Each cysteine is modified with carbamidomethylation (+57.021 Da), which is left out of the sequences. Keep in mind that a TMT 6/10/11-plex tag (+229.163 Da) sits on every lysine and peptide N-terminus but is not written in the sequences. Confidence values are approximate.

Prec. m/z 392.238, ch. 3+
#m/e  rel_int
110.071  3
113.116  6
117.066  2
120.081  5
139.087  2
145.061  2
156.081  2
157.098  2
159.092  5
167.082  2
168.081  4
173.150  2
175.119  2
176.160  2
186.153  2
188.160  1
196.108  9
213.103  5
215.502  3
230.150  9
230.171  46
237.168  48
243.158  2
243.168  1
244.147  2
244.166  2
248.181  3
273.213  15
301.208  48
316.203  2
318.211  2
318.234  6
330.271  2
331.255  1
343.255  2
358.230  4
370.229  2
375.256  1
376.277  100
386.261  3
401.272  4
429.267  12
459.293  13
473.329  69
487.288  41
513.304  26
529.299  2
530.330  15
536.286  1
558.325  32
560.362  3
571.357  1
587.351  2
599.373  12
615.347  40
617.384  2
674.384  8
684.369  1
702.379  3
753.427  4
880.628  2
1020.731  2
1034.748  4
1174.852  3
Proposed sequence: AWAGSPK, very strong
Mods: only the fixed ones | Formula: C49[13C]8H89N11[15N]2O13 | Explained intensity: 76% | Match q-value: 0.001 | Taxon: Homo sapiens
What each peak is:
117.07: internal-GS-CO
145.06: internal-GS
159.09: immonium W
230.17: tag ion
237.17: y2++
273.21: a1
301.21: b1
376.28: y1
459.29: a2
473.33: y2
487.29: b2
530.33: a3
558.33: b3
560.36: y3
587.35: a4
599.37: y4-H2O
615.35: b4
617.38: y4
674.38: a5
684.37: b5-H2O
702.38: b5

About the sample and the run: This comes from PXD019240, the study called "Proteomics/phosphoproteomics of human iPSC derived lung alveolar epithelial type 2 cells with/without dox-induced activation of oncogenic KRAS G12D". The material is from Homo sapiens. Sample conditions: strain: iPSC line with NKX2-1 GFP and SFTPC tdTomato reporters; material: iPSC-derived alveolar epithelial type 2 cells; genotype: doxycycline-inducible KRAS G12D in AAVS1; extract: whole proteome; tmt mix: doxycycline vs vehicle. Enzyme: trypsin. Run on Q Exactive HF-X. The software merged each recognised isotope cluster into one peak at charge 1.